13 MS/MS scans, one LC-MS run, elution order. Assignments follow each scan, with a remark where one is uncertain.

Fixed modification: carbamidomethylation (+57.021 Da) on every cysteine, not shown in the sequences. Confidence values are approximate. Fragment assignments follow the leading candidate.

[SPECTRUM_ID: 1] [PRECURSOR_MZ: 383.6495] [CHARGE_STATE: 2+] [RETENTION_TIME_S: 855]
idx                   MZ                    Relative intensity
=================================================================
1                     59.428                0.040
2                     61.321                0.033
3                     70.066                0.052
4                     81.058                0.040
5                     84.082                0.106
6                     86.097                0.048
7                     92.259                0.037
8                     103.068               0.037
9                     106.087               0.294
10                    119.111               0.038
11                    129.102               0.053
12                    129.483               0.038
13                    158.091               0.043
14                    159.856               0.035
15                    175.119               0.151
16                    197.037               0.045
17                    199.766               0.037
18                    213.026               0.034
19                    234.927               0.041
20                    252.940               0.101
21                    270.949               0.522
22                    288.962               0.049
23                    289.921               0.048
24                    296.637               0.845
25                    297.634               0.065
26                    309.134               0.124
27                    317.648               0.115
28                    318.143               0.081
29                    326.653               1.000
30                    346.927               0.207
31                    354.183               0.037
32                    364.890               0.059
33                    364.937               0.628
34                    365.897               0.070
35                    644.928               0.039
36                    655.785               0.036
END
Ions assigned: nothing assigned
Assignment: not identified

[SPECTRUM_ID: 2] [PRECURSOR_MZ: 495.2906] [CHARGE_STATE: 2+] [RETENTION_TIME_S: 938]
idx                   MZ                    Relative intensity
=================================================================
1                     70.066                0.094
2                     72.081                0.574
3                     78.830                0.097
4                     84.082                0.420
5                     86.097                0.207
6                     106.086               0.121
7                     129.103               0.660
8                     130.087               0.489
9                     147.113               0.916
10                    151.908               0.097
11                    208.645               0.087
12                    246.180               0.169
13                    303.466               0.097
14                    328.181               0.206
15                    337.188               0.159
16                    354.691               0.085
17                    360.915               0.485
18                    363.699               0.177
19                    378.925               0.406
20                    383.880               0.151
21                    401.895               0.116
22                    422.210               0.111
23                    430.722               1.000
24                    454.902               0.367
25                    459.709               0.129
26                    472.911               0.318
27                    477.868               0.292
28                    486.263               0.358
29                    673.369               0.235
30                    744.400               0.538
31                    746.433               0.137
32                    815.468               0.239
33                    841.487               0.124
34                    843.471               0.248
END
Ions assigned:
ion	m/z
y(1)	147.113
y(2)	246.180
y(7)	746.433
b(6)	673.369
b(6)²⁺	337.188
b(7)	744.400
b(8)	843.471
y(1)-H2O	129.103
y(1)-NH3	130.087
b(6)-H2O²⁺	328.181
b(7)-H2O²⁺	363.699
a(8)	815.468
imm. V	72.081
imm. K-NH3	84.082
imm. L/I	86.097
Assignment: SRLSQTAVK
Confidence: 75%

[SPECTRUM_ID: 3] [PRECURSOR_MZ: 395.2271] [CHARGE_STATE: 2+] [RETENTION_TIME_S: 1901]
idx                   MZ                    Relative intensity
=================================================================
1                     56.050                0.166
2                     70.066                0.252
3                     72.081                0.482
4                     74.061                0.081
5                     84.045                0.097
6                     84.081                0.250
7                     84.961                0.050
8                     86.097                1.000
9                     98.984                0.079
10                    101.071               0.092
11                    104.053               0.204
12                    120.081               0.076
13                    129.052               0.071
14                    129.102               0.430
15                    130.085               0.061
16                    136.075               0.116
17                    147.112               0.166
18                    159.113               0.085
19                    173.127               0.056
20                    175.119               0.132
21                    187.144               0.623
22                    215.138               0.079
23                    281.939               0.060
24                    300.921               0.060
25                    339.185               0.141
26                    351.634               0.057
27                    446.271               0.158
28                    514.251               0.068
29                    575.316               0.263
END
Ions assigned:
ion	m/z
y(1)	175.119
y(4)	446.271
y(5)	575.316
b(2)	215.138
a(1)	74.061
a(2)	187.144
imm. E-H2O	84.045
imm. L/I	86.097
Assignment: TIEGTIR
Confidence: 35%

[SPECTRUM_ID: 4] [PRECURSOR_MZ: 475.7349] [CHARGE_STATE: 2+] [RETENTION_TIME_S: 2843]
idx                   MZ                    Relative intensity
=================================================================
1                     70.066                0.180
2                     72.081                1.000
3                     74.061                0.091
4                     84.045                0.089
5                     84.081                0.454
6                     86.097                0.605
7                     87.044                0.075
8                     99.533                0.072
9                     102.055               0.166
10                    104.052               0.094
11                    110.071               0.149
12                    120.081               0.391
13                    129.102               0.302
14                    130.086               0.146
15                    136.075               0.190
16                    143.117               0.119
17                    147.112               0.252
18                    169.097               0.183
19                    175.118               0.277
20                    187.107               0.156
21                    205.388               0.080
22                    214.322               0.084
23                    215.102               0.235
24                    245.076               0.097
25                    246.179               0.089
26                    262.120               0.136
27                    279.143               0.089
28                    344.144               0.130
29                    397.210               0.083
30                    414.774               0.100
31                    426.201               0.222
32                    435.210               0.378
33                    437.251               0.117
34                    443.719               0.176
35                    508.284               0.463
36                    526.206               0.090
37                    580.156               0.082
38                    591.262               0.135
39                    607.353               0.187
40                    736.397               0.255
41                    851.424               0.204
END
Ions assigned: nothing assigned
Assignment: unassigned
Part of the spectrum fits: VDEVAYVR, charge 2, m/z 475.75; its peaks: y(1) 175.118, b(2) 215.102, b(3) 344.144, y(3) 437.251, y(4) 508.284, y(5) 607.353, y(6) 736.397, y(7) 851.424

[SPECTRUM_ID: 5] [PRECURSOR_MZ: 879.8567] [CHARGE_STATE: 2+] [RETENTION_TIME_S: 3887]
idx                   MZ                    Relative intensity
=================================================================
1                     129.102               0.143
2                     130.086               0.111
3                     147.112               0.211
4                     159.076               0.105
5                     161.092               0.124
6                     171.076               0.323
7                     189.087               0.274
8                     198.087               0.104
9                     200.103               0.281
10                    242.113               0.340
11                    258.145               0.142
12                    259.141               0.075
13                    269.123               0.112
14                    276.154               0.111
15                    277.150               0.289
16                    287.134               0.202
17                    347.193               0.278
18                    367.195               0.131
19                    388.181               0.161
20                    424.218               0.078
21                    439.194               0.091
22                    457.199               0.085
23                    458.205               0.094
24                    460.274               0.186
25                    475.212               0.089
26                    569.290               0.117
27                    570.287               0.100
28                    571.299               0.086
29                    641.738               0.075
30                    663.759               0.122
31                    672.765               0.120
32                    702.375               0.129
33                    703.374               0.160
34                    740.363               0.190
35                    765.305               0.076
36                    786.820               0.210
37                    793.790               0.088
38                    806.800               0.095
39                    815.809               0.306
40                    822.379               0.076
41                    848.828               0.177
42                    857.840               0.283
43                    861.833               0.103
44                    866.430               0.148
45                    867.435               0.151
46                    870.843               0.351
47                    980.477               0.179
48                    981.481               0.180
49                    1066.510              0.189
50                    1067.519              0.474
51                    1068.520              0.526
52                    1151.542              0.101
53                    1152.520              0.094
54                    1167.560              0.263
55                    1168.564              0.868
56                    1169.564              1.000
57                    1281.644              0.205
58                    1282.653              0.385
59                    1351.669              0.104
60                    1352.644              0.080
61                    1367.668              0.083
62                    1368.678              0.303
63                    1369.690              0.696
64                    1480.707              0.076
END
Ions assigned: nothing assigned
Assignment: not identified

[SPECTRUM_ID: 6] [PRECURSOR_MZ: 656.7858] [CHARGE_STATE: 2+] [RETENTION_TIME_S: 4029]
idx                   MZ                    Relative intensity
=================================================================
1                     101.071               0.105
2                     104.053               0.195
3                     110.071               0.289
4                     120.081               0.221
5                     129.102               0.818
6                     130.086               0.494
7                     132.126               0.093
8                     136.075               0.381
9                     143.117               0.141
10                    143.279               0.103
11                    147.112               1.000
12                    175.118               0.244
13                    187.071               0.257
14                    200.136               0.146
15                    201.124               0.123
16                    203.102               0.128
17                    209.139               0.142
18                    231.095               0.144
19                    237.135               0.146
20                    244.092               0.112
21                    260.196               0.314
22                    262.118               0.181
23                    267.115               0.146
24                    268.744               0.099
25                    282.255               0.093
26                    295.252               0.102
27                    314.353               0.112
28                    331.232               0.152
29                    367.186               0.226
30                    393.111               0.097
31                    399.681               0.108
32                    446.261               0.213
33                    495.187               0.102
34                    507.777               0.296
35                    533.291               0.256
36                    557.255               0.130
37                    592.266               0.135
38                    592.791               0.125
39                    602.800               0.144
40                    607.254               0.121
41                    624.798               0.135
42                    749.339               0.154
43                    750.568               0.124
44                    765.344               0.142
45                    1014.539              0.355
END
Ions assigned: nothing assigned
Assignment: unidentified

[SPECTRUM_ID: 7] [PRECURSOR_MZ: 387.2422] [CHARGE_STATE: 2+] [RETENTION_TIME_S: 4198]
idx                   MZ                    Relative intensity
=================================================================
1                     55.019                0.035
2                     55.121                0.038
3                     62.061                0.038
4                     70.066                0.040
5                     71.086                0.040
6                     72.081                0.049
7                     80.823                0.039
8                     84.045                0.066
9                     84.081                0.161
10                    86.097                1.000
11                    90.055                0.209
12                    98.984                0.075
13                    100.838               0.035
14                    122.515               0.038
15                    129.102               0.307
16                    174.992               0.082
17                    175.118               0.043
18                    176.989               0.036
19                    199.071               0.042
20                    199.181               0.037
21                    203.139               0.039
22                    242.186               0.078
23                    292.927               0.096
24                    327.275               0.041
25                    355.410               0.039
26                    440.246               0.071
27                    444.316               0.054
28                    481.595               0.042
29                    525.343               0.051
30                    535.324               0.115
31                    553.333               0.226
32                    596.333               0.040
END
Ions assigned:
ion	m/z
y(1)	90.055
y(2)	203.139
y(4)	444.316
b(2)-H2O	199.071
b(4)-H2O	440.246
b(5)-H2O	553.333
int LK	242.186
imm. E-H2O	84.045
imm. K-NH3	84.081
imm. L/I	86.097
Assignment: ESLKLLA
Confidence: 55%

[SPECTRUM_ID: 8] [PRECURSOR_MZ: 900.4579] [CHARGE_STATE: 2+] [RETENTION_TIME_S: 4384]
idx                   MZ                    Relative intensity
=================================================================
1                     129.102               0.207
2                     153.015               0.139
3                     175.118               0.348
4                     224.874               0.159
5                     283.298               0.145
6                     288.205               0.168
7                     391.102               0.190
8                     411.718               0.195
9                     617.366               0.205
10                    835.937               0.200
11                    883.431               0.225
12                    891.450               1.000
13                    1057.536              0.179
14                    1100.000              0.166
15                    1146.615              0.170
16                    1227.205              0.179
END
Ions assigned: nothing assigned
Assignment: unknown

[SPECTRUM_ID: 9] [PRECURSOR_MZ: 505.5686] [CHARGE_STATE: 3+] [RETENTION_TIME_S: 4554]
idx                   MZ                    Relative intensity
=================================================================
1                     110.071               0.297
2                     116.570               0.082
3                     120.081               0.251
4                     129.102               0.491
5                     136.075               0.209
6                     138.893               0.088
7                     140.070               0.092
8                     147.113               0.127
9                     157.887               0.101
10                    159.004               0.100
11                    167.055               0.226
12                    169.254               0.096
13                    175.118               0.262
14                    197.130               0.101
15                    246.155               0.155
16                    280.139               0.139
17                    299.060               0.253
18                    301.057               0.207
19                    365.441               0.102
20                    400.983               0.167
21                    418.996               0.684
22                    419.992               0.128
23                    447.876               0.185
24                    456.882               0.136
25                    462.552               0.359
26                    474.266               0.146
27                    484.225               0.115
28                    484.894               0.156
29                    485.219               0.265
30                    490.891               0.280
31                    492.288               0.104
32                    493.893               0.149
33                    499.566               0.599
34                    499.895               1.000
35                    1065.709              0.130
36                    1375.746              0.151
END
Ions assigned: nothing assigned
Assignment: unidentified

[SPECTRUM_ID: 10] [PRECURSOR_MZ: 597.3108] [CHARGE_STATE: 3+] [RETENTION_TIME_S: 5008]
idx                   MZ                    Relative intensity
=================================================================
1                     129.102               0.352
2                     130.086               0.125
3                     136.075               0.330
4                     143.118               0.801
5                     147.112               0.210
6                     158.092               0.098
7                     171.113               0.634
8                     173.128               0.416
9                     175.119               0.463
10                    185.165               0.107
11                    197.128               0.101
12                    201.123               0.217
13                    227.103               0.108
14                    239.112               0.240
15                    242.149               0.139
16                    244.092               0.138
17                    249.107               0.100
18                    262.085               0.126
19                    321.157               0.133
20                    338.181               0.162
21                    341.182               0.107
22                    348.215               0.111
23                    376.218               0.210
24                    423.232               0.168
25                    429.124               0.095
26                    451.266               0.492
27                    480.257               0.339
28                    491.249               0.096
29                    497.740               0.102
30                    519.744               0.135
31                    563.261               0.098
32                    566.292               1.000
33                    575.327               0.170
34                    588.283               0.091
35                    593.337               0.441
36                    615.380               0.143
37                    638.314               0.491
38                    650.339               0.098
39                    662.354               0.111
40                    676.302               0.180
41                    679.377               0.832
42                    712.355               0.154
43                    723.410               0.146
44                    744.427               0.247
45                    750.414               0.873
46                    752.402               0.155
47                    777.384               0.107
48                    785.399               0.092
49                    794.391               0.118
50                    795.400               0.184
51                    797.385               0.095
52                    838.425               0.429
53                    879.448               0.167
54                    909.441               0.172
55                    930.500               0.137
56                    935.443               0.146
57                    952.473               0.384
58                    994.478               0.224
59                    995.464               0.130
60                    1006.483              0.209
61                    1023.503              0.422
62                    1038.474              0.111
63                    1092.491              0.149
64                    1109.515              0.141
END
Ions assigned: nothing assigned
Assignment: no reliable match
Part of the spectrum fits: HTALGLSDNEAIDIYR, charge 3, m/z 596.64; its peaks: y(1) 175.119, b(2) 239.112, y(2) 338.181, b(4) 423.232, y(3) 451.266, b(5) 480.257, y(4) 566.292, b(6) 593.337, y(5) 679.377, y(6) 750.414, b(8) 795.400, b(9) 909.441, b(11) 1109.515

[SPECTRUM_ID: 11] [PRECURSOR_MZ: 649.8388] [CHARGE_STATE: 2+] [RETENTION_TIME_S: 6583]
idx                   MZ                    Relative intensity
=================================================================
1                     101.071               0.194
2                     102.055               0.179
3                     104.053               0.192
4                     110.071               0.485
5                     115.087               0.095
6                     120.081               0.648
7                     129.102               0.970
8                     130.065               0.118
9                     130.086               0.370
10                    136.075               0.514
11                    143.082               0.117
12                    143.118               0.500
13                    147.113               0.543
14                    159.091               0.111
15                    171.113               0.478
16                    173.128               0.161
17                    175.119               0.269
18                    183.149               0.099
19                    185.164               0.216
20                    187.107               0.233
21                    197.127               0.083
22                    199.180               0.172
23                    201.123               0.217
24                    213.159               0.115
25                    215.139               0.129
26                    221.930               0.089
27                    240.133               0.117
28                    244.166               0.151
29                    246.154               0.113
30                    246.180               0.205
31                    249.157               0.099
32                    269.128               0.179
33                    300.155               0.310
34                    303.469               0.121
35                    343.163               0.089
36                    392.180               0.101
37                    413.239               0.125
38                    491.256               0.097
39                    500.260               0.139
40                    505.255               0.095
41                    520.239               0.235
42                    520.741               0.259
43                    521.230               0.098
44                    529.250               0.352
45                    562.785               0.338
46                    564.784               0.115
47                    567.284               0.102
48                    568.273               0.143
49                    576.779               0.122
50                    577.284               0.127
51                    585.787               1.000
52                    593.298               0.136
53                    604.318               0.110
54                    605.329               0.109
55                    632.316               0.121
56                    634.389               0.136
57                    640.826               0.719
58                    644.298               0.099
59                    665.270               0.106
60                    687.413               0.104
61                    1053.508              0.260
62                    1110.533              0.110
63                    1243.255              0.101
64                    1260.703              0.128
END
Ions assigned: nothing assigned
Assignment: not identified

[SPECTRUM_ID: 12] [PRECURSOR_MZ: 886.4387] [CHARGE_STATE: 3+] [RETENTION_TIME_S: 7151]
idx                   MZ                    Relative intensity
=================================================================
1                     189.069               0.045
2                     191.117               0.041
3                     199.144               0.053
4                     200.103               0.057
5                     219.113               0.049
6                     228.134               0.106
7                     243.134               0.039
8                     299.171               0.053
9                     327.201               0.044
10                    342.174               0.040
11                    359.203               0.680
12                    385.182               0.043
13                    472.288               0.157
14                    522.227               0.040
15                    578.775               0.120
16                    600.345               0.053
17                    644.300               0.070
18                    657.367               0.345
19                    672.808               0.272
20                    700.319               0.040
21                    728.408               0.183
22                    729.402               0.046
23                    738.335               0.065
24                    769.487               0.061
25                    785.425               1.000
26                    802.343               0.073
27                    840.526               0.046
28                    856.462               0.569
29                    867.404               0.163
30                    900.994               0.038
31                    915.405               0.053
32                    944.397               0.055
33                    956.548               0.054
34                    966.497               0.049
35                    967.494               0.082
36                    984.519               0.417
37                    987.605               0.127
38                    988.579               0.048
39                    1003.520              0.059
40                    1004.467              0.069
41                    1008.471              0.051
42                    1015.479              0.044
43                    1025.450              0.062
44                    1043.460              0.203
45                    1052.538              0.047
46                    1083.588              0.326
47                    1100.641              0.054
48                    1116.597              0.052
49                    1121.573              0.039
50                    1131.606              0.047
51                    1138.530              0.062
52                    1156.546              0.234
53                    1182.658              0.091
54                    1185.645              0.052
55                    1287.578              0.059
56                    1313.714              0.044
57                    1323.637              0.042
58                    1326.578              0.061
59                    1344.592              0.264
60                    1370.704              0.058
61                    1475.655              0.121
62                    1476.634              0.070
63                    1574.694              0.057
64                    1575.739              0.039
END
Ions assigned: nothing assigned
Assignment: no peptide assigned

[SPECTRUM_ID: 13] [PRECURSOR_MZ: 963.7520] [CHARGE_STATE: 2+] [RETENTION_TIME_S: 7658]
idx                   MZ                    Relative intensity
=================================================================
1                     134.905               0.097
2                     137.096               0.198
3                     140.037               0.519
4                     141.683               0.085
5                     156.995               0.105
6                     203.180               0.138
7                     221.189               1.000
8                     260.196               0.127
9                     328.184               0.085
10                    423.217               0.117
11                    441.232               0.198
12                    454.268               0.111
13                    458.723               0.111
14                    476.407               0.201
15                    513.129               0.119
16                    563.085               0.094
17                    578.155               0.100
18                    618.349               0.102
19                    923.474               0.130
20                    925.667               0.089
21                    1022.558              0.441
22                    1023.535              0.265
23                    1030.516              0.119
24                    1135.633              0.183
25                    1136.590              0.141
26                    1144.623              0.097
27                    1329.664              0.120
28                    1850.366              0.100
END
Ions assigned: nothing assigned
Assignment: no reliable match

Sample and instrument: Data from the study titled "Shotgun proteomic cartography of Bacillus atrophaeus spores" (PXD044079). In terms of species, the sample is from Bacillus atrophaeus ATCC 9372. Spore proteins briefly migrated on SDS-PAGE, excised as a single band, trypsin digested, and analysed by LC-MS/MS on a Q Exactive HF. The sample: strain: ATCC 9372; material: spores; extract: SDS-PAGE single band, trypsin digest. Digestion: trypsin. What were the spectra measured on? Q Exactive HF.